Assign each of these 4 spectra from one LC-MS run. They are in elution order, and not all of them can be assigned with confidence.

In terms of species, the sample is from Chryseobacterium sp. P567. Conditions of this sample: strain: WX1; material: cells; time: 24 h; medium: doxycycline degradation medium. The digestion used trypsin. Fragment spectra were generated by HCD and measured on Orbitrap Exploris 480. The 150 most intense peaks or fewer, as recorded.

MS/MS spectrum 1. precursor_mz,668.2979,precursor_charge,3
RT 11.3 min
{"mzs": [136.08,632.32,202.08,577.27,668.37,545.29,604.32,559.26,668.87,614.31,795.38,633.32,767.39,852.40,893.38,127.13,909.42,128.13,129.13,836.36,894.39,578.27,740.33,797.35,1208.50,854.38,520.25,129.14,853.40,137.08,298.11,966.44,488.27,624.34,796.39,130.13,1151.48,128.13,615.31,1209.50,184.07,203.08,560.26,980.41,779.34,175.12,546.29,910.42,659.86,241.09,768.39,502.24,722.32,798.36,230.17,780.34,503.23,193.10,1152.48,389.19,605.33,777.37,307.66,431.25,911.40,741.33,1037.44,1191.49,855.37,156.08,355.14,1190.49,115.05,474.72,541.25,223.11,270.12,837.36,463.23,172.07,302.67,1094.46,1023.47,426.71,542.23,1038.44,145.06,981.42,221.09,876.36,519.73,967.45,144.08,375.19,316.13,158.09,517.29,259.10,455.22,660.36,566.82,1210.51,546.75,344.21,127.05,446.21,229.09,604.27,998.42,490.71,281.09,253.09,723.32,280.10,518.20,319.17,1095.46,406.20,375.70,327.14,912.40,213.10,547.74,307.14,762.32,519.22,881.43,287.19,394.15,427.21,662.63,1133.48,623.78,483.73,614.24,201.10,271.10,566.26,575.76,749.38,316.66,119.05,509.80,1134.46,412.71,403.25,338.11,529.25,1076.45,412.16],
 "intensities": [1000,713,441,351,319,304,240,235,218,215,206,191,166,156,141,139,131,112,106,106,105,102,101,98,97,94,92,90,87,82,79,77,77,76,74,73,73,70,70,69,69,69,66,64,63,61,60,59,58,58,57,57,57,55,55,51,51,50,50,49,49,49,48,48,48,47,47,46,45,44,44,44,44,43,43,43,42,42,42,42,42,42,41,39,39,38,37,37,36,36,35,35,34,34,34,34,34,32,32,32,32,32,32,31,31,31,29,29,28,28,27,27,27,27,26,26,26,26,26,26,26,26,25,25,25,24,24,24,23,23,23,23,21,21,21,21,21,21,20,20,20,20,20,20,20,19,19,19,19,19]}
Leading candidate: [TMT6plex]-GGSGGSYGGGGS[Dehydrated]GGGYGGGSGSR, 70%; or other, 30%
Peak labels:
m/z 115.05: GG internal
m/z 127.05: GS[Dehydrated] internal
m/z 127.13: reporter
m/z 128.13: reporter
m/z 128.13: reporter
m/z 129.13: reporter
m/z 129.14: reporter
m/z 130.13: reporter
m/z 136.08: immonium Y
m/z 137.08: immonium Y isotope
m/z 145.06: GS internal
m/z 158.09: y1-NH3
m/z 172.07: GGG internal
m/z 175.12: y1
m/z 184.07: GGS[Dehydrated] internal
m/z 193.10: YG-CO internal
m/z 221.09: YG internal
m/z 229.09: GGGG internal
m/z 230.17: cleaved tag
m/z 241.09: GGGS[Dehydrated] internal
m/z 259.10: GSGG internal
m/z 287.19: b1
m/z 319.17: y3
m/z 344.21: b2
m/z 403.25: a3
m/z 406.20: y4
m/z 431.25: b3
m/z 463.23: y5
m/z 488.27: b4
m/z 490.71: y12++
m/z 502.24: y6-H2O
m/z 517.29: a5
m/z 519.22: y13++
m/z 520.25: y6
m/z 545.29: b5
m/z 546.29: b5 isotope
m/z 547.74: y14++
m/z 559.26: y7-H2O
m/z 560.26: y7-H2O isotope
m/z 577.27: y7
m/z 578.27: y7 isotope
m/z 604.32: a6
m/z 605.33: a6 isotope
m/z 614.31: b6-H2O
m/z 615.31: b6-H2O isotope
m/z 632.32: b6
m/z 633.32: b6 isotope
m/z 662.63: precursor-NH3+++
m/z 722.32: y8-H2O
m/z 723.32: y8-H2O isotope
m/z 740.33: y8
m/z 741.33: y8 isotope
m/z 767.39: a7
m/z 768.39: a7 isotope
m/z 777.37: b7-H2O
m/z 779.34: y9-H2O
m/z 780.34: y9-H2O isotope
m/z 795.38: b7
m/z 796.39: b7 isotope
m/z 797.35: y9
m/z 798.36: y9 isotope
m/z 836.36: y10-H2O
m/z 837.36: y10-H2O isotope
m/z 852.40: b8
m/z 853.40: b8 isotope
m/z 854.38: y10
m/z 855.37: y10 isotope
m/z 881.43: a9
m/z 893.38: y11-H2O
m/z 894.39: y11-H2O isotope
m/z 909.42: b9
m/z 910.42: b9 isotope
m/z 911.40: y11
m/z 912.40: y11 isotope
m/z 966.44: b10
m/z 967.45: b10 isotope
m/z 980.41: y12
m/z 981.42: y12 isotope
m/z 1023.47: b11
m/z 1037.44: y13
m/z 1038.44: y13 isotope
m/z 1076.45: y14-H2O
m/z 1094.46: y14
m/z 1095.46: y14 isotope
m/z 1133.48: y15-H2O
m/z 1134.46: y15-NH3
m/z 1151.48: y15
m/z 1152.48: y15 isotope
m/z 1190.49: y16-H2O
m/z 1191.49: y16-NH3
m/z 1208.50: y16
m/z 1209.50: y16 isotope
m/z 1210.51: y16 2nd isotope

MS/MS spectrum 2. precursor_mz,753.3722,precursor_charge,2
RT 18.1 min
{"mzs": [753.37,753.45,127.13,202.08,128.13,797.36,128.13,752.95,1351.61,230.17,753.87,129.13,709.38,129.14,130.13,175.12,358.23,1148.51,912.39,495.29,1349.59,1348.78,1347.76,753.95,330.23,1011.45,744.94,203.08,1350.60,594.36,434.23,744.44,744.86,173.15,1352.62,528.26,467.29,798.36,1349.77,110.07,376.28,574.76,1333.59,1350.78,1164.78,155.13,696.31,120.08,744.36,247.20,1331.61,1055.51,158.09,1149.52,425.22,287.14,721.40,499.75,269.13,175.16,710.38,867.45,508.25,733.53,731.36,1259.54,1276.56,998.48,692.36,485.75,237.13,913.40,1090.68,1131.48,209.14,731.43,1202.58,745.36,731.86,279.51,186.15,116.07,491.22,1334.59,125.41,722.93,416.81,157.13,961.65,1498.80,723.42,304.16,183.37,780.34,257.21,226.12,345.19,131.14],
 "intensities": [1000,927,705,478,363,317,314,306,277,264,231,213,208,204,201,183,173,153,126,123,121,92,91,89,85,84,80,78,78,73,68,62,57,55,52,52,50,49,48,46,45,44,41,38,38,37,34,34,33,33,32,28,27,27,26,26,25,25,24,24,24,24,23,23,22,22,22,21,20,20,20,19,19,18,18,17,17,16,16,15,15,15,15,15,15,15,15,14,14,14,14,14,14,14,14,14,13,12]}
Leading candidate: [TMT6plex]-QHVDTGMGFER, 99%
Modifications: a TMT 6/10/11-plex tag on the N-terminus | Theoretical neutral mass: 1504.7296 Da | Error: +0.2 ppm | Backbone bonds with an ion: 10 of 10 | Peptide ends: one end was not made by the enzyme | Order taken from the database: none
Peak labels:
m/z 110.07: immonium H
m/z 120.08: immonium F
m/z 127.13: reporter
m/z 128.13: reporter
m/z 128.13: reporter
m/z 129.13: reporter
m/z 129.14: reporter
m/z 130.13: reporter
m/z 131.14: reporter
m/z 158.09: y1-NH3
m/z 175.12: y1
m/z 209.14: HV-CO internal
m/z 230.17: cleaved tag
m/z 237.13: HV internal
m/z 287.14: y2-NH3
m/z 304.16: y2
m/z 330.23: a1
m/z 358.23: b1
m/z 425.22: b6-H2O++
m/z 434.23: b6++
m/z 467.29: a2
m/z 491.22: y4-NH3
m/z 495.29: b2
m/z 499.75: b7++
m/z 508.25: y4
m/z 528.26: b8++
m/z 574.76: y10++
m/z 594.36: b3
m/z 692.36: b4-NH3
m/z 696.31: y6
m/z 709.38: b4
m/z 710.38: b4 isotope
m/z 744.36: precursor-H2O++
m/z 744.86: precursor-NH3++
m/z 745.36: precursor-NH3++ isotope
m/z 753.37: precursor++
m/z 753.87: precursor++ isotope
m/z 780.34: y7-NH3
m/z 797.36: y7
m/z 798.36: y7 isotope
m/z 867.45: b6
m/z 912.39: y8
m/z 998.48: b7
m/z 1011.45: y9
m/z 1055.51: b8
m/z 1131.48: y10-NH3
m/z 1148.51: y10
m/z 1149.52: y10 isotope
m/z 1202.58: b9

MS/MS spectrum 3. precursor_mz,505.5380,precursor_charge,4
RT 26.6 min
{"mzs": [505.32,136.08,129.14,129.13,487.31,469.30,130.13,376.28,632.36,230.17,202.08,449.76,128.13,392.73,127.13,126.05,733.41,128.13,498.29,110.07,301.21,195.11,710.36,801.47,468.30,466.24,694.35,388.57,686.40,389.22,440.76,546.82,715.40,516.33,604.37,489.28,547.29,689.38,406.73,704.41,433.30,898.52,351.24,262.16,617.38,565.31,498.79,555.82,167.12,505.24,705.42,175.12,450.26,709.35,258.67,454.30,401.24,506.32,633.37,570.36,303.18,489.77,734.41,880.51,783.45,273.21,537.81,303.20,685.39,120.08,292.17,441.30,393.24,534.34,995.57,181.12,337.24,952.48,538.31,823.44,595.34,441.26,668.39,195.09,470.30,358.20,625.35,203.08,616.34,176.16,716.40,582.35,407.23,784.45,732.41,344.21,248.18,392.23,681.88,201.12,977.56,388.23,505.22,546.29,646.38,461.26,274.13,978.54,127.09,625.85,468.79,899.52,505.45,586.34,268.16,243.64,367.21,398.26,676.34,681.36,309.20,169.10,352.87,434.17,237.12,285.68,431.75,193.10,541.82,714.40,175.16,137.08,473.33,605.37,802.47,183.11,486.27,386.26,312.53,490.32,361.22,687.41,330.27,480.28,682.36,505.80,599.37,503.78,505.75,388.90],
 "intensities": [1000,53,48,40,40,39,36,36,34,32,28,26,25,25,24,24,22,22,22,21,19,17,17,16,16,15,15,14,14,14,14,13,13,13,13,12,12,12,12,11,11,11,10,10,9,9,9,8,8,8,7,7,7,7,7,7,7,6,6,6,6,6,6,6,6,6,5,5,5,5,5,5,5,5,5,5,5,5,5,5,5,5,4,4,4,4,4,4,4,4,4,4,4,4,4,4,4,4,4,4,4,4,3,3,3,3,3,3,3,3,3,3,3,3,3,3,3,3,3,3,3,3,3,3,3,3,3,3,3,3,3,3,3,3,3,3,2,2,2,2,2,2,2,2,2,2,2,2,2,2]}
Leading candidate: no peptide assigned

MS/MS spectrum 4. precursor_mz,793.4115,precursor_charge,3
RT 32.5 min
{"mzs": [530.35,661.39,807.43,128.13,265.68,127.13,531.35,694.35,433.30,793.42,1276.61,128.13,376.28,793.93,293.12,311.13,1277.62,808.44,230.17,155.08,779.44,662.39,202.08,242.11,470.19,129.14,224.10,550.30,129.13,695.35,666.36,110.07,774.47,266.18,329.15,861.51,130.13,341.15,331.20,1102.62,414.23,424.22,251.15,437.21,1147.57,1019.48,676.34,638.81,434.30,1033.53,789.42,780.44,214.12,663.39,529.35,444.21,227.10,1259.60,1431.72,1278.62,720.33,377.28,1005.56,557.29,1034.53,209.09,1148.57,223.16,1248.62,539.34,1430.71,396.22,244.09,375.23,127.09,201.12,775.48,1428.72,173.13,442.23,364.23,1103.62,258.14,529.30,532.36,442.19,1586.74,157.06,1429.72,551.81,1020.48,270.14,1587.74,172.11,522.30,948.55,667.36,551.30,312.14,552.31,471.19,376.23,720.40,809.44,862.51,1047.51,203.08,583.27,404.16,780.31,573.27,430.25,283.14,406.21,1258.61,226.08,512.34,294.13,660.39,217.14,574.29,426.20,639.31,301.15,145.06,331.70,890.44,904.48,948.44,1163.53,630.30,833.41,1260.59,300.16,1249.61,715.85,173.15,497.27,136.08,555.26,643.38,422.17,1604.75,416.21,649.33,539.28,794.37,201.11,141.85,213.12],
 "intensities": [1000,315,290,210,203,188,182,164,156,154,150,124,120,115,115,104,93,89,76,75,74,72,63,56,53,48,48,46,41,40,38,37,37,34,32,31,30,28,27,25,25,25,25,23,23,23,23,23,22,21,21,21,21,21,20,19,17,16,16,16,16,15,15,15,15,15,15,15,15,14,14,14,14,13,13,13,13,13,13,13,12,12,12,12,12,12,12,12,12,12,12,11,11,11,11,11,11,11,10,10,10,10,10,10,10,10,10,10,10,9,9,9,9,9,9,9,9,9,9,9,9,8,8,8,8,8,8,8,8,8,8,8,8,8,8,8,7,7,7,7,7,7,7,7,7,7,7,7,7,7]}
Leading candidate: SGIGEIHIPENEPGSSIMPGK[TMT6plex], 99%
Modifications: a TMT 6/10/11-plex tag on K21 | Theoretical neutral mass: 2377.2151 Da | Error: -1.0 ppm | Backbone bonds with an ion: 18 of 20 | Order taken from the database: S1-G2, G4-E5
Peak labels:
m/z 110.07: immonium H
m/z 127.09: PG-CO internal
m/z 127.13: reporter
m/z 128.13: reporter
m/z 128.13: reporter
m/z 129.13: reporter
m/z 129.14: reporter
m/z 130.13: reporter
m/z 145.06: b2
m/z 155.08: PG internal
m/z 173.13: SI-CO internal
m/z 201.12: SI internal
m/z 209.09: PE-H2O internal
m/z 223.16: IH-CO internal
m/z 224.10: PGS-H2O internal
m/z 226.08: EN-H2O internal
m/z 227.10: PE internal
m/z 230.17: cleaved tag
m/z 242.11: PGS internal
m/z 244.09: EN internal
m/z 251.15: IH internal
m/z 258.14: b3
m/z 265.68: y3++
m/z 266.18: y3++ isotope
m/z 300.16: IGE internal
m/z 329.15: PGSS internal
m/z 331.20: y4++
m/z 331.70: y4++ isotope
m/z 341.15: PEN internal
m/z 364.23: IHI internal
m/z 376.28: y1
m/z 377.28: y1 isotope
m/z 416.21: a5
m/z 426.20: b5-H2O
m/z 433.30: y2
m/z 434.30: y2 isotope
m/z 437.21: GEIH internal
m/z 442.23: PGSSI internal
m/z 444.21: b5
m/z 470.19: PENE internal
m/z 471.19: PENE internal isotope
m/z 512.34: y3-H2O
m/z 529.30: a6
m/z 530.35: y3
m/z 531.35: y3 isotope
m/z 532.36: y3 2nd isotope
m/z 539.28: b6-H2O
m/z 551.81: y9++
m/z 552.31: y9++ isotope
m/z 557.29: b6
m/z 573.27: PGSSIM internal
m/z 574.29: b11++
m/z 630.30: b12-NH3++
m/z 638.81: b12++
m/z 639.31: b12++ isotope
m/z 643.38: y4-H2O
m/z 661.39: y4
m/z 662.39: y4 isotope
m/z 666.36: a7
m/z 667.36: a7 isotope
m/z 676.34: b7-H2O
m/z 694.35: b7
m/z 695.35: b7 isotope
m/z 715.85: b14++
m/z 774.47: y5
m/z 775.48: y5 isotope
m/z 779.44: a8
m/z 780.44: a8 isotope
m/z 789.42: b8-H2O
m/z 807.43: b8
m/z 808.44: b8 isotope
m/z 809.44: b8 2nd isotope
m/z 861.51: y6
m/z 862.51: y6 isotope
m/z 904.48: b9
m/z 948.55: y7
m/z 1005.56: y8
m/z 1033.53: b10
m/z 1034.53: b10 isotope
m/z 1102.62: y9
m/z 1103.62: y9 isotope
m/z 1147.57: b11
m/z 1148.57: b11 isotope
m/z 1248.62: a12
m/z 1249.61: a12 isotope
m/z 1258.61: b12-H2O
m/z 1259.60: b12-NH3
m/z 1276.61: b12
m/z 1277.62: b12 isotope
m/z 1278.62: b12 2nd isotope
m/z 1586.74: b16-H2O
m/z 1587.74: b16-H2O isotope
m/z 1604.75: b16